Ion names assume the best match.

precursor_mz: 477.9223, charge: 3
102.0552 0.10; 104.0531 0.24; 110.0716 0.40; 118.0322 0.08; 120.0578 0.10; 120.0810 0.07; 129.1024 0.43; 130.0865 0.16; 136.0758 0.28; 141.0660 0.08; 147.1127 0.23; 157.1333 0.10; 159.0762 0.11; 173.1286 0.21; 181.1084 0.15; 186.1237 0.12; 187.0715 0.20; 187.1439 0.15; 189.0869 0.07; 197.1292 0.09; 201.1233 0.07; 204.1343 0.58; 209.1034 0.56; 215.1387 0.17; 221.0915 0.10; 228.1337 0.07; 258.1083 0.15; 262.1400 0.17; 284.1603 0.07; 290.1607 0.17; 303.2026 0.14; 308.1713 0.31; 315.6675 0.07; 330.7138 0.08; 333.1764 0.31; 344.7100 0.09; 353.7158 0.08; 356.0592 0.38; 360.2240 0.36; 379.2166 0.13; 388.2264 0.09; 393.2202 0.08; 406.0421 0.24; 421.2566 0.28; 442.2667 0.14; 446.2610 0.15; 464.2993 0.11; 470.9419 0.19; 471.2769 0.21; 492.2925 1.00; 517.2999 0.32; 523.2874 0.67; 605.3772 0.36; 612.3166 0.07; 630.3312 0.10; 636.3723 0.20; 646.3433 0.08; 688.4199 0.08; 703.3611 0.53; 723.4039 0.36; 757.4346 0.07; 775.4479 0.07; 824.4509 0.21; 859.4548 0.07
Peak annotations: [(147.1127, "y1"), (262.1400, "y2"), (333.1764, "y3"), (446.2610, "y4"), (517.2999, "y5"), (646.3433, "y6"), (703.3611, "y7"), (859.4548, "y9"), (215.1387, "b2"), (442.2667, "b4"), (630.3312, "b6"), (129.1024, "y1-H2O"), (130.0865, "y1-NH3"), (197.1292, "b2-H2O"), (612.3166, "b6-H2O"), (187.1439, "a2"), (258.1083, "int(GEA)"), (102.0552, "Imm-E"), (104.0531, "Imm-M")]
Interpretation: ITLNMGVGEAIADK
Reliability: very strong
Competing matches: none
Modified residues: none
Calculated mass: 1430.7439 Da
Precursor mass error: +0.8 ppm
Bonds covered: 11 of 13
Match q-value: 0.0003
Observed mass: 1430.745 Da
Order not fixed by the main ion series: I1-T2, L3-N4
Probable co-eluting peptide: HAVIALTSIYGVGK (3+), giving y2 204.1343, b2 209.1034, y3 303.2026, b3 308.1713, y4 360.2240, b4 421.2566, b5 492.2925, y5 523.2874, b6 605.3772, y6 636.3723, y7 723.4039, y8 824.4509

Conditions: Sample details: method: data-dependent acquisition. The proteins were cleaved with trypsin. Fragmentation type: HCD.